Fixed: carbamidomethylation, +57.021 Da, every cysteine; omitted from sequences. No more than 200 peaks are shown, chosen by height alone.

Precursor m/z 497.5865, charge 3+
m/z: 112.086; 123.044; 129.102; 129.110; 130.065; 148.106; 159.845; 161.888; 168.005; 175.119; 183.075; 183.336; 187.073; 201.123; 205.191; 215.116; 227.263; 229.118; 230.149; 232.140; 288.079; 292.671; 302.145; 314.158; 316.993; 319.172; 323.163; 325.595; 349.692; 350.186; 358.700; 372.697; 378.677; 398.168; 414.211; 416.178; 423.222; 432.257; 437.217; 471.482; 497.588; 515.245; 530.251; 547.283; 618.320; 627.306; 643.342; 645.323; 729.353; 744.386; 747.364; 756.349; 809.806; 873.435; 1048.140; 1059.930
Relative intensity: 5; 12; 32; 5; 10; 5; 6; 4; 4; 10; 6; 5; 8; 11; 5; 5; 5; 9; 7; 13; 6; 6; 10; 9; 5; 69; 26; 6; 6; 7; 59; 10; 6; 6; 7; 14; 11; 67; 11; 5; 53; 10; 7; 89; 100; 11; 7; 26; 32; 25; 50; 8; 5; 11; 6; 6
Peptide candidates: {"TKKGDDVEADLSGR": "very strong, 99%"}
Modifications: none
Molecular formula: C60H103N19O25
Monoisotopic mass: 1489.7372 Da
Precursor error: +0.3 ppm
Measured neutral mass: 1489.738 Da
Residues whose order the peaks leave open: T1-K2, K3-D6
Fragment annotation:
112.086  R-NH3 immonium
175.119  y1
187.073  int. AD
201.123  int. LS
215.116  y2-NH3
229.118  int. VE
230.149  b2
232.140  y2
302.145  y3-NH3
314.158  b6-H2O++
319.172  y3
323.163  b6++
372.697  b7++
416.178  int. KGDD
432.257  y4
437.217  b8++
497.588  parent+++
530.251  b10++
547.283  y5
618.320  y6
627.306  b6-H2O
645.323  b6
729.353  y7-H2O
744.386  b7
747.364  y7
873.435  b8

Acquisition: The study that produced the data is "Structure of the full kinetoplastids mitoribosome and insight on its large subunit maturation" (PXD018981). The study covers Leishmania tarentolae and Trypanosoma cruzi cruzi. The digesting enzyme was trypsin. Note that the instrument was Q Exactive.